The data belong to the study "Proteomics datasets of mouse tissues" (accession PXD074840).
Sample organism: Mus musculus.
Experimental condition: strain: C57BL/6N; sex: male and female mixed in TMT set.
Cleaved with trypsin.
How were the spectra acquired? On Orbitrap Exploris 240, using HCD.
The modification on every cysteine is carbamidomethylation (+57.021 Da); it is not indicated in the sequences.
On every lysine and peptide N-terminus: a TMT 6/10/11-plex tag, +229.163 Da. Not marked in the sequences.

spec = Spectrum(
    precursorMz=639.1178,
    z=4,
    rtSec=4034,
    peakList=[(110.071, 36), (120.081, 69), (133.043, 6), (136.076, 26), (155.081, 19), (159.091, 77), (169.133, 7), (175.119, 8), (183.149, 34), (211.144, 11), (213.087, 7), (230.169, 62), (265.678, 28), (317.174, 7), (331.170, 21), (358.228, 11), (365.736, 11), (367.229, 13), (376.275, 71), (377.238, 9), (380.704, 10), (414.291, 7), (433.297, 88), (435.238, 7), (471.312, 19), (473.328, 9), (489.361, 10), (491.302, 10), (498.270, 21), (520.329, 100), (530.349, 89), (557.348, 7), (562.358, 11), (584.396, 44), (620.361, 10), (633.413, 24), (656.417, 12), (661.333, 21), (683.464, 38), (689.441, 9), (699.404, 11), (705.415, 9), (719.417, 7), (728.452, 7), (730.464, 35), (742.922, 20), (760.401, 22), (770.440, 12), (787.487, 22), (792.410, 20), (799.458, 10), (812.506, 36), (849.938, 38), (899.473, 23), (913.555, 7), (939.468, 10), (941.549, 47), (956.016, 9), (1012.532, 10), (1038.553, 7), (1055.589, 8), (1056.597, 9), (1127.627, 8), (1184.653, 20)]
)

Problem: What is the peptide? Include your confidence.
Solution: HMYVFGDFKDVLIPGK
Confidence: 99%

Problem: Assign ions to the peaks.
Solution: imm. H (110.07) | imm. F (120.08) | imm. Y (136.08) | internal PG (155.08) | internal IP-CO (183.15) | internal IP (211.14) | intact tag (230.17) | y3(2+) (265.68) | b3(2+) (331.17) | b1 (367.23) | y1 (376.28) | b4(2+) (380.70) | y2 (433.30) | b2 (498.27) | y3 (530.35) | internal DFK (620.36) | b3 (661.33) | b4 (760.40) | b10(2+) (849.94) | b11(2+) (899.47) | b12(2+) (956.02)